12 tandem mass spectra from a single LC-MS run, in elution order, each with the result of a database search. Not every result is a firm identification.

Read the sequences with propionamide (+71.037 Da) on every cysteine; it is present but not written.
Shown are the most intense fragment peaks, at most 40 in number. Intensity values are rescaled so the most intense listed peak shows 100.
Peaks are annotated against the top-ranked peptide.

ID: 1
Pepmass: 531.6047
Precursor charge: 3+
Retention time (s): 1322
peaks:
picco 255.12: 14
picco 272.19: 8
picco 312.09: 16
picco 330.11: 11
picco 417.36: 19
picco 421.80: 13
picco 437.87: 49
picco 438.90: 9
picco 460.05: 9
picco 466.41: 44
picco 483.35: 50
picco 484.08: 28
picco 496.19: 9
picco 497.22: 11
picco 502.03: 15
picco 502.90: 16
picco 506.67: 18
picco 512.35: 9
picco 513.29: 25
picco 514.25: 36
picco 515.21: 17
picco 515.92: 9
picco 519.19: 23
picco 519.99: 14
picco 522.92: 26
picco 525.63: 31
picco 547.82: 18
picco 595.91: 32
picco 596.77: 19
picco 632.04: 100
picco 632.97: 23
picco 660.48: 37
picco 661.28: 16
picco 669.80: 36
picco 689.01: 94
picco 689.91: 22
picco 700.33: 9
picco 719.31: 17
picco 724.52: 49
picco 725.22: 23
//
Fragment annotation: {"437.87": "y8++", "466.41": "y9++", "547.82": "y10++", "632.04": "y12++", "421.80": "y12+++", "660.48": "y13++", "689.01": "y14++", "724.52": "y15++", "483.35": "y15+++", "330.11": "b5", "255.12": "b4-H2O", "312.09": "b5-H2O", "496.19": "y4 or b12-H2O++", "700.33": "b9-H2O or b16-H2O++", "525.63": "precursor-H2O+++"}
Likeliest peptide: GSAGGPAYGPPPSLHAR via the M+1 peak
Estimated confidence: 99%
Elemental formula: C70H106N22O21
Share of listed intensity explained: 53%
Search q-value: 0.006
Taxon: Mus musculus

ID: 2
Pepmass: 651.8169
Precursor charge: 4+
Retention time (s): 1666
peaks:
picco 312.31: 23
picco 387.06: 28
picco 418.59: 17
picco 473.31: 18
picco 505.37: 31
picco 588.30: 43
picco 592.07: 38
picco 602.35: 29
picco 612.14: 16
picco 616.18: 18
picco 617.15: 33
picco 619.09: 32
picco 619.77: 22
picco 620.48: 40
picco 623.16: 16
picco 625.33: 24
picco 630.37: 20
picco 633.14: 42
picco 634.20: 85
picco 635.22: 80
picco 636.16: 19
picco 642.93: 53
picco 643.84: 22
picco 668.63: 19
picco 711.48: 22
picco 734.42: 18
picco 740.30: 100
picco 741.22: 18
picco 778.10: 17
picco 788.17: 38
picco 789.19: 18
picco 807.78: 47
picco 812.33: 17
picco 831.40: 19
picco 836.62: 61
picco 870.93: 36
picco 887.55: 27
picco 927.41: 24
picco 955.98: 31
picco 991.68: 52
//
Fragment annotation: {"473.31": "y4", "602.35": "y5", "831.40": "y7", "778.10": "y14++", "870.93": "y16++", "927.41": "y17++", "619.09": "y17+++", "955.98": "y18++", "991.68": "y19++", "740.30": "y21+++", "807.78": "y23+++", "836.62": "y24+++", "387.06": "b4", "623.16": "b6", "312.31": "b6++", "633.14": "b13++", "887.55": "b18++", "592.07": "b18+++", "668.63": "b20+++", "711.48": "b21+++"}
Likeliest peptide: PSSDVHAGLGELTHGSVETQETQPK
Estimated confidence: 99%
Elemental formula: C109H174N32O42
Share of listed intensity explained: 52%
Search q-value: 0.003
Taxon: Mus musculus

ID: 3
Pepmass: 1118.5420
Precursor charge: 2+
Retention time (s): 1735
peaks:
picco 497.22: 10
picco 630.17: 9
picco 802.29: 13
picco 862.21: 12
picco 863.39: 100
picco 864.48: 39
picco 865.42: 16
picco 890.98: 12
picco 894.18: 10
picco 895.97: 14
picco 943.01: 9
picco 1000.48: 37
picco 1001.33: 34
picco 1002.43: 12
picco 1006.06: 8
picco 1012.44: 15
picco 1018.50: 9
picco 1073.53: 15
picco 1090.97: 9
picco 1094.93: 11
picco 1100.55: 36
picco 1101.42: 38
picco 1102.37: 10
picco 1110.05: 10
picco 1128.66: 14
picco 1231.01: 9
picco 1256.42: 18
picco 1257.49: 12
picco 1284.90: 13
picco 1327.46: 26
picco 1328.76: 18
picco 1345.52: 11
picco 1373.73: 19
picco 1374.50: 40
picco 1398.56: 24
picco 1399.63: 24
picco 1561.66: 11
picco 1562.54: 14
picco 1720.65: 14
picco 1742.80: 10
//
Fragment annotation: {"863.39": "y8", "1000.48": "y9", "1128.66": "y10", "1256.42": "y11", "1327.46": "y12", "1398.56": "y13", "1561.66": "y14", "895.97": "y17++", "1373.73": "b14", "864.48": "y8 M+1", "1257.49": "y11 M+1", "1399.63": "y13 M+1"}
Likeliest peptide: SSASLAASYAAQQHPQAAASYR
Estimated confidence: 90%
Elemental formula: C95H146N30O33
Share of listed intensity explained: 44%
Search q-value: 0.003
Taxon: Mus musculus

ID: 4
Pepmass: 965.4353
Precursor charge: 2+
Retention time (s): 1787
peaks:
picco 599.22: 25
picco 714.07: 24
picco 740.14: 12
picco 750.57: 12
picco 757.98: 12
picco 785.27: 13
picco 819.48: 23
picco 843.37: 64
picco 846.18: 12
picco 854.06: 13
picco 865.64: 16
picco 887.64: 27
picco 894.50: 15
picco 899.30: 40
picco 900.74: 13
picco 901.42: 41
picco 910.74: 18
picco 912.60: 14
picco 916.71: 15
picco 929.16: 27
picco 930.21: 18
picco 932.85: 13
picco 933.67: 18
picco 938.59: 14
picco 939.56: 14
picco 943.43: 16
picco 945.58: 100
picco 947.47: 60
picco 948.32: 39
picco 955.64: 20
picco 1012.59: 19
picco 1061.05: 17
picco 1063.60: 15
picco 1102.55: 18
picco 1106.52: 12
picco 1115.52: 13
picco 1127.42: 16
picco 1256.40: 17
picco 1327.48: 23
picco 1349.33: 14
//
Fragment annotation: {"599.22": "y4", "899.30": "y8", "1256.40": "y11", "1327.48": "y12", "785.27": "y6 or b8-H2O", "1127.42": "y10 or b12-H2O"}
Likeliest peptide: TGEEVSAEDLGGADLHCR
Estimated confidence: 90%
Elemental formula: C77H124N24O32S
Share of listed intensity explained: 15%
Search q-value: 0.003
Taxon: Mus musculus

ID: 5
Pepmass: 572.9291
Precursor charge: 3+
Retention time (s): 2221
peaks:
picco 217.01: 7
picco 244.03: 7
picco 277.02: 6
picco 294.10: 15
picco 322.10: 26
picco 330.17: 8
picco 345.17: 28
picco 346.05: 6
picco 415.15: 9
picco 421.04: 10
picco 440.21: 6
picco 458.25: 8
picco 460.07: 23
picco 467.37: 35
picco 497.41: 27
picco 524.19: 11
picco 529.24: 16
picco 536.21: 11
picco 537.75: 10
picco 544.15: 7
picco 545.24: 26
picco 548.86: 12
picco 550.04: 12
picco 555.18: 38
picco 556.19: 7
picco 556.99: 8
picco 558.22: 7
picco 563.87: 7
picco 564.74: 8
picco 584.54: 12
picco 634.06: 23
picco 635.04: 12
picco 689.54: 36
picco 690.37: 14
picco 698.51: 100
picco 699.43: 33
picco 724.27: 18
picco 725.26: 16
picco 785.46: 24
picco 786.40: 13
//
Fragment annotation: {"421.04": "y3", "536.21": "y4", "724.27": "y6", "548.86": "y9++", "584.54": "y10++", "634.06": "y11++", "785.46": "y13++", "550.04": "b4", "440.21": "b7++", "497.41": "b8++", "294.10": "a2", "322.10": "y2 or b2", "698.51": "y12++ or b12++"}
Likeliest peptide: FCEVAKEN(deam)GMDVFR
Estimated confidence: 90%
Elemental formula: C74H113N19O24S2
Share of listed intensity explained: 42%
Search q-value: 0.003

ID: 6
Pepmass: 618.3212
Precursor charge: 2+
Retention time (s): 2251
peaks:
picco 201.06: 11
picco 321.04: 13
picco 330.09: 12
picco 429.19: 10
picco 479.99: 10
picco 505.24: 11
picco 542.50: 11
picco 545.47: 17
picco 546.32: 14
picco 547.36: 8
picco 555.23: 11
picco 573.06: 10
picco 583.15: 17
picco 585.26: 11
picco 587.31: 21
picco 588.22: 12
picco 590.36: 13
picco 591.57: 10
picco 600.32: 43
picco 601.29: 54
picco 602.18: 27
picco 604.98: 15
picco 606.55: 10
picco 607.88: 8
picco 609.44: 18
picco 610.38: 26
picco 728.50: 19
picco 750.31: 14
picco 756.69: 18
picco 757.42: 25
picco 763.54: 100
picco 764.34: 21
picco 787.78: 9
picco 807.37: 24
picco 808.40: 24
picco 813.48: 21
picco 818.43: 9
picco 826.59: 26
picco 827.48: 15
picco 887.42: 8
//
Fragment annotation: {"587.31": "y5", "750.31": "y6", "807.37": "y7", "201.06": "b2", "330.09": "b3", "429.19": "b4", "609.44": "precursor-H2O++"}
Likeliest peptide: AEEVGYPVMIK
Estimated confidence: 99%
Elemental formula: C56H90N12O17S
Share of listed intensity explained: 15%
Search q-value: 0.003
Taxon: Mus musculus

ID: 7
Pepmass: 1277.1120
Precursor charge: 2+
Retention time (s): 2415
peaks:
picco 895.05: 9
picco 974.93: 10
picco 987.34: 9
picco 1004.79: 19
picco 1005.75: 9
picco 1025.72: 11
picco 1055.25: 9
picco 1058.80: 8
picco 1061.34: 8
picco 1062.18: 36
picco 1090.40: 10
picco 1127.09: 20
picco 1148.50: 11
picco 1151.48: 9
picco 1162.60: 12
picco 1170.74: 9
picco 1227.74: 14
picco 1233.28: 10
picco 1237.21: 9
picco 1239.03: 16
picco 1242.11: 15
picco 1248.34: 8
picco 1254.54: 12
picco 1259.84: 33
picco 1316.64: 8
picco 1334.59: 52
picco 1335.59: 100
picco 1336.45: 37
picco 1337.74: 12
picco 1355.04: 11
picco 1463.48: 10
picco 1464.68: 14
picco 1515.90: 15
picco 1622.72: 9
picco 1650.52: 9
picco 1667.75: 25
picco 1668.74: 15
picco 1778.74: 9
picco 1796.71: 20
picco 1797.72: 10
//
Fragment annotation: {"1151.48": "y10", "1335.59": "y12", "1463.48": "y13", "1667.75": "y15", "1796.71": "y16", "1062.18": "y19++", "1090.40": "b10", "1778.74": "y16-H2O", "1336.45": "y12 M+1", "1668.74": "y15 M+1", "1797.72": "y16 M+1"}
Likeliest peptide: ITSENPDEGFKPSSGTVQELN(deam)FR
Estimated confidence: 50%
Runners-up: ITSENPDEGFKPSSGTVQ(deam)ELNFR (25%)

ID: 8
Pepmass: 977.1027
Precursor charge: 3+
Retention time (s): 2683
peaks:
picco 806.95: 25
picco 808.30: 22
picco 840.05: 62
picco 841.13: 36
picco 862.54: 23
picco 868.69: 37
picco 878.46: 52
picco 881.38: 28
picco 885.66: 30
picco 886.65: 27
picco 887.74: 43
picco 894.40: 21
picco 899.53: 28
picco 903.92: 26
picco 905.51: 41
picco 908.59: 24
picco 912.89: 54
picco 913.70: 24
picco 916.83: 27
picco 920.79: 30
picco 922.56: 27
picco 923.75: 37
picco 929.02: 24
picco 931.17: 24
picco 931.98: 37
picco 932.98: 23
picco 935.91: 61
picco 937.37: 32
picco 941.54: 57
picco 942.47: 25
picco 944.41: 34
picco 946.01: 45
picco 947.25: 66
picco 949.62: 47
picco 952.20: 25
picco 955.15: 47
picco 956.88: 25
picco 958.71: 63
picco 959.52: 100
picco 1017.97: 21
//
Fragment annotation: {"840.05": "y13++"}
Likeliest peptide: QSHPTSAAPQASSPPDYTM(ox)AWAEYYR via the M+1 peak
Estimated confidence: 55%

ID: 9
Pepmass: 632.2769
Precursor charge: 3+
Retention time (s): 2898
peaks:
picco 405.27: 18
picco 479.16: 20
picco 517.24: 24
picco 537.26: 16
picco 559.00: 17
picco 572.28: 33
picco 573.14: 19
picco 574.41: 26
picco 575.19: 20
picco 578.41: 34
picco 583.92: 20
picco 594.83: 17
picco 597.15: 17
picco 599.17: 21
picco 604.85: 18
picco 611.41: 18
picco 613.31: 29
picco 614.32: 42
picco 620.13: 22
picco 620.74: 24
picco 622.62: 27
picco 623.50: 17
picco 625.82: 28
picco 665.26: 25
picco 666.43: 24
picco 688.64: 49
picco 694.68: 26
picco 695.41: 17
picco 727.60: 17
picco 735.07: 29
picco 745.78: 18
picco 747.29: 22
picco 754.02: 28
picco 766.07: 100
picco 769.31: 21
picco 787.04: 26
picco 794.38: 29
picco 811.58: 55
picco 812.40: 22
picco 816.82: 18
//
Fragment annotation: {"405.27": "y3", "665.26": "y5", "794.38": "y6", "479.16": "y7++", "754.02": "y11++", "811.58": "y12++", "688.64": "y10++ or b11++"}
Likeliest peptide: SGQDMRDFYEM(ox)LTER via the M+1 peak
Estimated confidence: 95%
Elemental formula: C78H120N22O29S2
Share of listed intensity explained: 21%
Taxon: Mus musculus

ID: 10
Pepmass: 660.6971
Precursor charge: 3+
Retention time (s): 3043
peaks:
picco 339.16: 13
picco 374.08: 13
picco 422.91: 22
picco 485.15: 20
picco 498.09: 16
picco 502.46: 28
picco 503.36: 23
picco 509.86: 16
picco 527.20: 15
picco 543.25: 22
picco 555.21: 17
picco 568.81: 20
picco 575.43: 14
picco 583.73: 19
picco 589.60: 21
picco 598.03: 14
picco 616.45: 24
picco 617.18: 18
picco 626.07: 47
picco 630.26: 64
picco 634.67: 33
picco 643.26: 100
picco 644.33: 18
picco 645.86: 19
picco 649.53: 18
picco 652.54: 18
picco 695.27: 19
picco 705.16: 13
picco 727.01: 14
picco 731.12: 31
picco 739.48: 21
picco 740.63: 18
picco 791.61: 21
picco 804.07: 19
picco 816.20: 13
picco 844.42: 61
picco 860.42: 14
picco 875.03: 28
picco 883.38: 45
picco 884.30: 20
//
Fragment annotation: {"374.08": "y3", "630.26": "y7", "844.42": "y9", "422.91": "y9++", "883.38": "y17++", "568.81": "b10++", "804.07": "b16++", "860.42": "b17++", "555.21": "y6-H2O", "616.45": "b11-H2O++", "731.12": "y8 or b14-H2O++"}
Likeliest peptide: TIQVEN(deam)SHLILTGAGALNK
Estimated confidence: 60%
Runners-up: TIQ(deam)VENSHLILTGAGALNK (30%)
Taxon: Mus musculus

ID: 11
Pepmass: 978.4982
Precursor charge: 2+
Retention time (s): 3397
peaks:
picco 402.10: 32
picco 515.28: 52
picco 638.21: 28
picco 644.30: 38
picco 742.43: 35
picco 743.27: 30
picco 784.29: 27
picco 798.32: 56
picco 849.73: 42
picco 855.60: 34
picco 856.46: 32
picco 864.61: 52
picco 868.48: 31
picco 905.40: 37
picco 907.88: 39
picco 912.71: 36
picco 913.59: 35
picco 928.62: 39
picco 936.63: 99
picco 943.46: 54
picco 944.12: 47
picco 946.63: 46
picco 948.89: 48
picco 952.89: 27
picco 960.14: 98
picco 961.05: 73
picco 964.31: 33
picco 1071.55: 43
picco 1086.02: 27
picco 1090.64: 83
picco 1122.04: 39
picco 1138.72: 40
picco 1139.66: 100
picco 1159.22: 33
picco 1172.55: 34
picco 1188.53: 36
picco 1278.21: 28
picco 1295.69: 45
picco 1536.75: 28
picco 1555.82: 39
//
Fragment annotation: {"402.10": "y3", "515.28": "y4", "644.30": "y5", "943.46": "y8", "1071.55": "y9", "1172.55": "y10", "864.61": "y14++", "784.29": "b6", "1536.75": "b13-H2O"}
Likeliest peptide: EVFFM(ox)NTQSIVQ(deam)LVQR
Estimated confidence: 95%
Elemental formula: C87H138N22O27S
Share of listed intensity explained: 20%
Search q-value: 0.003

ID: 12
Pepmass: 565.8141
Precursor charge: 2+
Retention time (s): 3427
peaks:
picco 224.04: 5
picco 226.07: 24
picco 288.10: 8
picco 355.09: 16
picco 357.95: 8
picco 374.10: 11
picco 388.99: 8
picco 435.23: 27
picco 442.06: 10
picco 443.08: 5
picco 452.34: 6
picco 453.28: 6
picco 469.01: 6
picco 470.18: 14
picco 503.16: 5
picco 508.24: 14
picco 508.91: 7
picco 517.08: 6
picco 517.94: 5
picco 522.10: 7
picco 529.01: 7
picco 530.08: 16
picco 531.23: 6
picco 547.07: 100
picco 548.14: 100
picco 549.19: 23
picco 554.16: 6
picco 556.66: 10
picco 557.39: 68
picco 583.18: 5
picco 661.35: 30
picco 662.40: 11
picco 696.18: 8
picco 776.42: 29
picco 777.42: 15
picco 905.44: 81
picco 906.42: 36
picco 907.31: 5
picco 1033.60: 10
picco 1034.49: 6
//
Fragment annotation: {"288.10": "y2", "435.23": "y3", "661.35": "y5", "776.42": "y6", "388.99": "y6++", "905.44": "y7", "1033.60": "y8", "226.07": "b2", "355.09": "b3", "470.18": "b4", "583.18": "b5", "696.18": "b6", "508.24": "y8-H2O++", "556.66": "precursor-H2O++", "662.40": "y5 M+1", "777.42": "y6 M+1", "906.42": "y7 M+1", "1034.49": "y8 M+1"}
Likeliest peptide: PQEDLLFLR
Estimated confidence: 99%
Elemental formula: C52H83N13O15
Share of listed intensity explained: 46%
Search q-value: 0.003
Taxon: Mus musculus

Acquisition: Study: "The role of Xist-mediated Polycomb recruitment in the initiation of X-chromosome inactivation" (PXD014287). Sampled organism(s): Mus musculus. The study asks how Xist RNA repeat regions recruit Polycomb complexes during the start of X-chromosome loss of activity, using Xist-inducible mutants in male mouse embryonic stem cells. ChIRP-MS captured the proteins bound to full-length Xist and to Xist lacking the B and C repeats after doxycycline induction at day 3 of differentiation, with uninduced full-length cells as the negative control. Only one run, the ΔB+C induced sample, is deposited here. About 500 million differentiated ES cells were formaldehyde cross-linked, lysed and sonicated. Xist RNA was captured by ChIRP with biotinylated probes. Bound proteins were separated by bis-tris SDS-PAGE and analysed by LC-MS/MS on an LTQ Orbitrap Velos, searched with Byonic. Recorded for this sample: strain: male embryonic stem cells, Xist-TetOP; material: differentiating embryonic stem cells; treatment: doxycycline (Xist induction); dose: 1.5 µg/ml; time: day 3 of differentiation; medium: LIF withdrawal differentiation medium (DMEM, 10% FBS); extract: Xist ChIRP pull-down, SDS-PAGE separated. The peptides result from digestion with trypsin. These spectra were measured on LTQ Orbitrap Velos. Expect fragment mass errors of up to 0.5 m/z.